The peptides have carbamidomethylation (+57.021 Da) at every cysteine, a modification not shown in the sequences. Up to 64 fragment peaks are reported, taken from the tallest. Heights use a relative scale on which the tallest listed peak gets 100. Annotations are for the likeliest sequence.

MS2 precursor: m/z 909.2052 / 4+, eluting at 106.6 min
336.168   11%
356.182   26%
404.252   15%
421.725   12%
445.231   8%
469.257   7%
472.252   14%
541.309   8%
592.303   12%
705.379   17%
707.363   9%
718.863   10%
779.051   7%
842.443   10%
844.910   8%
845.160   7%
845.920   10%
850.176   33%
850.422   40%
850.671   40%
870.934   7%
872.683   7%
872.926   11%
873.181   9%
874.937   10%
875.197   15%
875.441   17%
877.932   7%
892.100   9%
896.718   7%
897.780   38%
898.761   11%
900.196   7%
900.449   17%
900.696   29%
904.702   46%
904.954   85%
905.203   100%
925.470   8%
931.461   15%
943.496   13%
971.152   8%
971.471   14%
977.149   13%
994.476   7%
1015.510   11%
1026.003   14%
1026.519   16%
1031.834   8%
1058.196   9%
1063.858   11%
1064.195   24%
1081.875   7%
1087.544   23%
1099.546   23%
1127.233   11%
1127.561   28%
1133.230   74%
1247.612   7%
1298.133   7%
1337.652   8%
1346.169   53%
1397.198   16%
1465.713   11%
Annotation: y4+ at 404.252 | y5+ at 541.309 | y13+++ at 469.257 | y18++ at 1026.003 | y19++ at 1099.546 | y20+++ at 779.051 | y24++ at 1346.169 | y24+++ at 897.780 | y25+++ at 931.461 | y26+++ at 977.149 | y28+++ at 1063.858 | y29+++ at 1087.544 | y30+++ at 1133.230 | y30++++ at 850.176 | y31++++ at 874.937 | b4+ at 445.231 | b5+ at 592.303 | b6+ at 705.379 | b7+ at 842.443 | b7++ at 421.725 | b8+ at 943.496 | b8++ at 472.252 | b13++ at 718.863 | b27+++ at 1031.834 | y24-NH3++ at 1337.652 | b3-H2O+ at 356.182 | b8-H2O+ at 925.470 | precursor-H2O++++ at 904.702 | precursor-NH3++++ at 904.954 | internal HTP at 336.168 | y30++++ iso1 at 850.422 | y30++++ iso2 at 850.671 | precursor-NH3++++ iso1 at 905.203 | y28+++ iso1 at 1064.195
Assignment: HVHAFIHTPTGTHFCEVEQMRNGPPVIHSGIK
Match confidence: very likely, 90%
Mods: only the fixed ones; Molecular formula: C161H245N49O44S2; Calculated monoisotopic mass: 3632.7881 Da; Mass error: +1.0 ppm; Explained intensity: 71%; Bond coverage: 14 of 31; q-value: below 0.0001; Neutral mass: 3632.792 Da; Stretches of unproven order: P9-T12, C15-Q19, M20-I27, S29-K32

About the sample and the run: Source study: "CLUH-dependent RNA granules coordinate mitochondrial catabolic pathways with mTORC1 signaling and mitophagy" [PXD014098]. Organism(s): Mus musculus. Sample details: material: primary hepatocytes; genotype: liver-specific Cluh knockout. Digestion: trypsin. Setup: Q Exactive, HCD.